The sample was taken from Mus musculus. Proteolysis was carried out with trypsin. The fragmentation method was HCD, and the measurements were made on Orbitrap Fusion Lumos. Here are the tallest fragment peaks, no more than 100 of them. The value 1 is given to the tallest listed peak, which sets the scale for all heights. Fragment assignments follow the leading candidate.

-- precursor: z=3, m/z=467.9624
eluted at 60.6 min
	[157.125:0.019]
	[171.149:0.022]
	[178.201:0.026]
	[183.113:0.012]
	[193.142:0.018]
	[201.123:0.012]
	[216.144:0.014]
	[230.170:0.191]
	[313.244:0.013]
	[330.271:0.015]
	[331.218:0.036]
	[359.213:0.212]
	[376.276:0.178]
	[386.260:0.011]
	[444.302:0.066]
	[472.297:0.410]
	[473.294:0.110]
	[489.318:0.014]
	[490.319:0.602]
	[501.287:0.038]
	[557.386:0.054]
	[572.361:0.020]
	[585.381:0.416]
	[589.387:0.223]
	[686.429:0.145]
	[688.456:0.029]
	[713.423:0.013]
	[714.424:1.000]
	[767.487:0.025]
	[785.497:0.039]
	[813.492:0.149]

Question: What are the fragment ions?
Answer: {"y(1) +K[+229.1629]": 376.276, "y(2) +N": 490.319, "y(3) +V": 589.387, "y(4) +V": 688.456, "b(1) +[+229.1629]-E": 359.213, "b(2) +L": 472.297, "b(3) +L": 585.381, "b(4) +E": 714.424, "b(5) +V": 813.492, "y(2)-NH3": 473.294, "y(3)-NH3": 572.361, "a(1)": 331.218, "a(2)": 444.302, "a(3)": 557.386, "a(4)": 686.429, "a(5)": 785.497, "tag ion": 230.170}

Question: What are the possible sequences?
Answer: [+229.1629]-ELLEVVNK[+229.1629]
P(correct): 0.99
Alternative assignments: n/a